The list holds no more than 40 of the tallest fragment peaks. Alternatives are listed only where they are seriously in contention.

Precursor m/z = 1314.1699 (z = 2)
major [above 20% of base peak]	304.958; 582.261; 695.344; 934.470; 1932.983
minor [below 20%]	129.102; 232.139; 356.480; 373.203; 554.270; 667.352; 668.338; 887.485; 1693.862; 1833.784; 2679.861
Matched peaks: y1-H2O (129.10), y3 (373.20), b7 (582.26), a8 (667.35), b8 (695.34), b11 (934.47), y17 (1693.86), y20 (1932.98)
Match: ASSAGAHLPAAPDLPEQAAAAAASKPEK - uncertain, 60%
Measured neutral mass: 2626.325 Da

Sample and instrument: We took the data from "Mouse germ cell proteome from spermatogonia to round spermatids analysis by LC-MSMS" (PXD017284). Species sampled: Mus musculus. The sample: material: male germ cells; fraction: fraction 2. The protease used was trypsin. The measurements used Q Exactive HF as the mass spectrometer and HCD for fragmentation.